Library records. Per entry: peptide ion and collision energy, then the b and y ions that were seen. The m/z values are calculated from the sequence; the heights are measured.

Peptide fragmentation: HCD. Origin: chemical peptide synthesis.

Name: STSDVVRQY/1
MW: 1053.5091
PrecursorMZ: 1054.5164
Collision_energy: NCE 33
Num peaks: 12
189.0870 6 b2
310.1397 5 y2
391.1460 25 b4
466.2408 8 y3
490.2144 27 b5
565.3093 7 y4
589.2828 8 b6
664.3777 100 y5
745.3839 39 b7
779.4046 5 y6
866.4366 3 y7
873.4424 17 b8

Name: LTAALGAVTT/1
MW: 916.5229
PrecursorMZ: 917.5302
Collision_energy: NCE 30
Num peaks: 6
286.1761 24 b3
357.2133 100 b4
470.2973 21 b5
527.3188 38 b6
598.3559 91 b7
697.4243 29 b8

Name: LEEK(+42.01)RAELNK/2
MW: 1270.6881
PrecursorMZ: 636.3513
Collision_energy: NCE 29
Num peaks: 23
147.1128 48 y1
243.1339 34 b2
261.1557 69 y2
372.1765 2 b3
374.2398 32 y3
385.2138 6 b6 2+
449.7351 20 b7 2+
450.7667 20 y7 2+
503.2824 7 y4
506.2771 14 b8 2+
515.2880 57 y8 2+
563.2986 13 b9 2+
574.3195 10 y5
579.8093 43 y9 2+
698.3832 12 b5
730.4206 9 y6
769.4203 14 b6
898.4629 100 b7
900.5261 13 y7
1011.5469 92 b8
1029.5687 37 y8
1125.5898 66 b9
1158.6113 11 y9

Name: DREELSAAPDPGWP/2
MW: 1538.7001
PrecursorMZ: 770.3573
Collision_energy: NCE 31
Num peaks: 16
116.0706 54 y1
302.1499 9 y2
359.1714 4 y3
401.1905 4 b7 2+
456.2242 20 y4
530.2205 4 b4
643.3046 8 b5
668.3038 9 y6
712.8257 14 b13 2+
730.3366 5 b6
801.3737 21 b7
872.4108 80 b8
969.4636 6 b9
1084.4906 100 b10
1238.5648 75 b12
1424.6440 11 b13

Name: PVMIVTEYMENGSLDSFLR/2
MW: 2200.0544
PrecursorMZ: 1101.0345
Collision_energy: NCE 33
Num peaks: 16
175.1190 29 y1
197.1284 60 b2
328.1689 100 b3
441.2530 46 b4
522.3035 30 y4
540.3214 12 b5
770.4117 5 b7
837.4465 4 y7
894.4680 23 y8
933.4750 7 b8
1008.5109 15 y9
1137.5535 20 y10
1268.5940 28 y11
1431.6573 19 y12
1560.6998 4 y13
1661.7476 17 y14

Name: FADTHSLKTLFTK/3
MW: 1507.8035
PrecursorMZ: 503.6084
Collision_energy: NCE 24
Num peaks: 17
147.1128 4 y1
219.1128 21 b2
248.1605 3 y2
334.1397 3 b3
395.2289 2 y3
450.7323 1 b8 2+
469.2895 3 y8 2+
501.2562 1 b9 2+
508.3130 1 y4
537.8190 7 y9 2+
588.3428 16 y10 2+
609.3607 5 y5
645.8563 100 y11 2+
681.3748 74 y12 2+
737.4556 2 y6
772.3624 1 b7
937.5717 2 y8

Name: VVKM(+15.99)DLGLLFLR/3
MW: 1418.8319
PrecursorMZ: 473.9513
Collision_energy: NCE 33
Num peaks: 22
175.1190 25 y1
199.1441 10 b2
218.1394 2 y3 2+
274.6814 6 y4 2+
288.2030 22 y2
295.1544 7 b5 2+
327.2391 1 b3
380.2071 2 b7 2+
435.2714 95 y3
474.2745 4 b4
548.3555 100 y4
589.3014 18 b5
611.3549 15 y10 2+
660.8890 4 y11 2+
661.4396 17 y5
702.3855 3 b6
718.4610 61 y6
759.4069 20 b7
831.5451 4 y7
872.4910 9 b8
946.5720 7 y8
1093.6074 4 y9

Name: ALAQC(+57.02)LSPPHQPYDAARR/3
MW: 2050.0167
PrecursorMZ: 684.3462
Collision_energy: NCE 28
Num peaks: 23
175.1190 12 y1
185.1284 30 b2
237.1508 4 y4 2+
256.1656 11 b3
384.2242 6 b4
424.7223 11 y7 2+
473.2943 9 y4
488.7516 3 y8 2+
544.2548 6 b5
557.2811 7 y9 2+
605.8074 13 y10 2+
654.3338 95 y11 2+
657.3389 3 b6
697.8499 81 y12 2+
744.3709 4 b7
754.3918 59 y13 2+
825.3907 3 b15 2+
834.4072 100 y14 2+
848.4373 7 y7
898.4365 27 y15 2+
933.9550 48 y16 2+
990.4971 2 y17 2+
1075.5353 2 b10

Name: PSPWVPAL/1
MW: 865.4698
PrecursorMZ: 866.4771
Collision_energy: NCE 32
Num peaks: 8
185.0921 8 b2
282.1448 11 b3
300.1918 42 y3
399.2602 14 y4
468.2242 100 b4
567.2925 79 b5
664.3453 3 b6
682.3923 7 y6

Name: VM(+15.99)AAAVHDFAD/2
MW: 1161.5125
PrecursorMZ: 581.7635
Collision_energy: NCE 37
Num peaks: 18
134.0448 34 y1
205.0819 26 y2
247.1111 100 b2
318.1482 43 b3
348.6785 7 b7 2+
352.1559 26 y6 2+
389.1853 7 b4
406.1920 29 b8 2+
423.1931 31 y8 2+
460.2224 21 b5
559.2908 6 b6
604.2361 83 y5
703.3046 13 y6
774.3417 11 y7
811.3767 6 b8
845.3788 22 y8
916.4159 33 y9
1063.4513 4 y10

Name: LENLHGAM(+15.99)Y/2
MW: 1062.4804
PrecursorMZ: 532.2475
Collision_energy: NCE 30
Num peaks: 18
182.0812 59 y1
243.1339 89 b2
329.1166 30 y2
332.6743 4 b6 2+
357.1768 28 b3
368.1928 19 b7 2+
400.1537 2 y3
441.7105 23 b8 2+
457.1751 6 y4
470.2609 6 b4
594.2341 49 y5
607.3198 17 b5
664.3413 13 b6
707.3181 13 y6
735.3784 57 b7
821.3610 100 y7
882.4138 53 b8
950.4036 60 y8

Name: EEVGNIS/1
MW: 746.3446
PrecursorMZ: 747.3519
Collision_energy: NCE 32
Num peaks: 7
219.1339 18 y2
259.0925 100 b2
358.1609 31 b3
415.1823 20 b4
489.2667 14 y5
529.2253 42 b5
642.3093 34 b6

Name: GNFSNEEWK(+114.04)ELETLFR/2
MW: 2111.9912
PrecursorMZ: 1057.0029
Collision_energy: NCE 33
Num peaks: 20
172.0717 20 b2
175.1190 20 y1
319.1401 11 b3
322.1874 24 y2
406.1721 6 b4
435.2714 17 y3
536.3191 59 y4
649.2576 9 b6
665.3617 41 y5
778.4457 55 y6
897.9365 8 y13 2+
907.4883 100 y7
971.4707 9 y14 2+
1149.6262 79 y8
1206.5175 7 b9
1335.7056 84 y9
1464.7482 40 y10
1593.7908 25 y11
1707.8336 17 y12
1794.8657 8 y13